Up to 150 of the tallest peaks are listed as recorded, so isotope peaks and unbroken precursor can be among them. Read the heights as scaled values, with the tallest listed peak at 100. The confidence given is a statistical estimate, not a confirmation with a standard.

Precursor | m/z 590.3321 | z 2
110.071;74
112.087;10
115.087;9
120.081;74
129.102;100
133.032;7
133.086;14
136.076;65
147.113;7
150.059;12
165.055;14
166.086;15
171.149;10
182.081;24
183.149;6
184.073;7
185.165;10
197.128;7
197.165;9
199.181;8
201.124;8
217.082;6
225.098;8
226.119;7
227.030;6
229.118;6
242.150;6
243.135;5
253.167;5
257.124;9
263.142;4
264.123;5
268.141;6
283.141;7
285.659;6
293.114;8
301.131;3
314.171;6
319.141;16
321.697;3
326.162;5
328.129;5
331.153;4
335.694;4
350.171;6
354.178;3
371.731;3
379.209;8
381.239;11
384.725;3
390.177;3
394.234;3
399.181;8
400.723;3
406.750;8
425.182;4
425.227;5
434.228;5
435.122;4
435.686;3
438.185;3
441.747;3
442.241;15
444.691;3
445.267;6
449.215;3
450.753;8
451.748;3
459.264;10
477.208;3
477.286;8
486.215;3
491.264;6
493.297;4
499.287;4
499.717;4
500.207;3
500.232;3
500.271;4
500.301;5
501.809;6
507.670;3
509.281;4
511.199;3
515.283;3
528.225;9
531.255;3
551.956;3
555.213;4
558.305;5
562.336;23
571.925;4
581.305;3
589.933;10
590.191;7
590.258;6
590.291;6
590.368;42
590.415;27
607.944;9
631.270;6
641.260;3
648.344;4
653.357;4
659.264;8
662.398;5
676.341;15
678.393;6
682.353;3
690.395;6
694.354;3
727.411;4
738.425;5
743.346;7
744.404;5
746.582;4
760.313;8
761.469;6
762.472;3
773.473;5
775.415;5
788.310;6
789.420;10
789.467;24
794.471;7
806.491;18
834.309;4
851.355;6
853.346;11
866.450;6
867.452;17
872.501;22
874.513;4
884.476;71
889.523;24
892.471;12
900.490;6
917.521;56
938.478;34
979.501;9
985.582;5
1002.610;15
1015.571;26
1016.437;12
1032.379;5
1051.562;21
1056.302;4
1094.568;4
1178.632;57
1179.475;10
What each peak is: 150.059 y1 +M | 263.142 y2 +I | 775.415 y6 | 938.478 y7 +Y | 1051.562 y8 +I | 690.395 b5 | 789.467 b6 +V | 917.521 b7 +Q | 459.264 b7++ | 379.209 y6-H2O++ | 900.490 b7-NH3 | 450.753 b7-NH3++ | 662.398 a5 | 761.469 a6 | 889.523 a7 | 112.087 imm. R-NH3 | 136.076 imm. Y | 762.472 a6 isotope
Call: KIYREVQIM (confidence 80%); or KIYREVQLM (confidence 15%)
Mass alone cannot separate the I and L versions.

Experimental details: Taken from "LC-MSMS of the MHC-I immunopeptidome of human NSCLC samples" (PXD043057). The biological material was derived from Homo sapiens. Experimental condition: material: lung tumor tissue; clinical group: non-small cell lung carcinoma; extract: MHC class I immunoprecipitation (W6/32), eluted peptides. The analysis was done without digesting the sample with a protease. MS used: orbitrap.